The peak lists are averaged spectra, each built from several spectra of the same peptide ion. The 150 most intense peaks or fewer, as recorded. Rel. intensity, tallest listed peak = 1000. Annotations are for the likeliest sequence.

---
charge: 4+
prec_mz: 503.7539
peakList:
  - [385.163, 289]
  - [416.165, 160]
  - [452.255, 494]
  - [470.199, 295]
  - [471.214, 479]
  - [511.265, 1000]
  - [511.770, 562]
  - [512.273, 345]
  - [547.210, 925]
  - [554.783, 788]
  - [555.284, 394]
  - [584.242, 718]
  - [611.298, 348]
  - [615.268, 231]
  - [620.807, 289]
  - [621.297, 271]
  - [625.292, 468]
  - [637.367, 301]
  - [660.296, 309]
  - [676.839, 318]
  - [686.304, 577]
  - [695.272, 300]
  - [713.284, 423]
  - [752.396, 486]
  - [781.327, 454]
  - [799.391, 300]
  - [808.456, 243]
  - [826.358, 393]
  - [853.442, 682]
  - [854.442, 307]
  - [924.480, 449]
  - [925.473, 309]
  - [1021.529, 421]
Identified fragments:
ion	m/z
y4	452.255
y6	637.367
y7	752.396
y8	853.442
y9	924.480
y10	1021.529
y10^2	511.265
y11^2	554.783
y13^2	676.839
b4	416.165
b5	547.210
b6	660.296
y12-18^2	611.298
internal PATD	385.163
y10^2 M+1	511.770
y10^2 M+2	512.273
y11^2 M+1	555.284
y8 M+1	854.442
y9 M+1	925.473
Top candidate: AETNMLLMSPATDGKPHAK
Match probability: 0.99
Modified residues: none
Chemical formula: C85H142N24O28S2
Calculated mass: 2010.9867 Da
Bonds covered: 10 of 18
Order not shown by the fragments: A1-N4, L7-M8, G14-K15, P16-K19

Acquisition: Sampled organism(s): Zea mays. Fragment ions were generated by CID.